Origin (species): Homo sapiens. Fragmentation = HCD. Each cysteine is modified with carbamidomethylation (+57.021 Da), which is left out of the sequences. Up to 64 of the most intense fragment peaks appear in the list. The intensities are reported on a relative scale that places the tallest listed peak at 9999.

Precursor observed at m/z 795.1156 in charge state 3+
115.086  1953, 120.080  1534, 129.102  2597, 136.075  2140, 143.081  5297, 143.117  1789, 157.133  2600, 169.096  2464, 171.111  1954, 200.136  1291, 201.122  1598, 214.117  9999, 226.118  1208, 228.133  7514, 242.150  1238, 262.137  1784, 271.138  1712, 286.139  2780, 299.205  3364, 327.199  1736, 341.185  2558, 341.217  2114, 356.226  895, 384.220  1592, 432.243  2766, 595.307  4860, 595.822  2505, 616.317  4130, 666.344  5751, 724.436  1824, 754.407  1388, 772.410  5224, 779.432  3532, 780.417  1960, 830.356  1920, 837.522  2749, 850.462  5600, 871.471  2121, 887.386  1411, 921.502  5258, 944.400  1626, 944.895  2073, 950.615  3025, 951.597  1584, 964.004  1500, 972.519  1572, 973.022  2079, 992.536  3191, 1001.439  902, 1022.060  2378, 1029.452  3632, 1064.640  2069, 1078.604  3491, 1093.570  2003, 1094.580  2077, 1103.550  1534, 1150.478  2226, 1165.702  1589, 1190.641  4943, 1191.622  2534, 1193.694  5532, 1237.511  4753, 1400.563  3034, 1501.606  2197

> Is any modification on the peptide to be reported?
The answer is no.

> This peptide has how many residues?
Number of residues: 23.

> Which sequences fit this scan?
  AGLNVLRIINEPTAAAIAYGLDK	0.90
  AGLVNLRIINEPTAAAIAYGLDK	0.05

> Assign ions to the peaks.
- 214.117: AAA internal
- 666.344: y6
- 850.462: y8
- 1193.694: b11
- 921.502: y9
- 1190.641: y12
- 595.307: y5
- 779.432: y7
- 992.536: y10
- 950.615: b9
- 286.139: GLD internal
- 432.243: y4
- 837.522: b8
- 129.102: y1-H2O
- 595.822: y12 2+
- 136.075: imm. Y
- 341.217: IIN internal
- 1094.580: y11 isotope
- 1064.640: b10
- 1093.570: y11
- 724.436: b7
- 262.137: y2
- 327.199: LNV internal
- 384.220: GLNV internal
- 1165.702: a11
- 242.150: b3

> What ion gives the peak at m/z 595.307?
It is y5 at m/z 595.307: the last 5 residues (YGLDK), charge 1+.

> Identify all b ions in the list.
b3, b7, b8, b9, b10 and b11.

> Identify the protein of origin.
Heat shock 70 kDa protein 1-like (HSPA1L, P34931), residues 167 to 189 (shared; other genes: 1).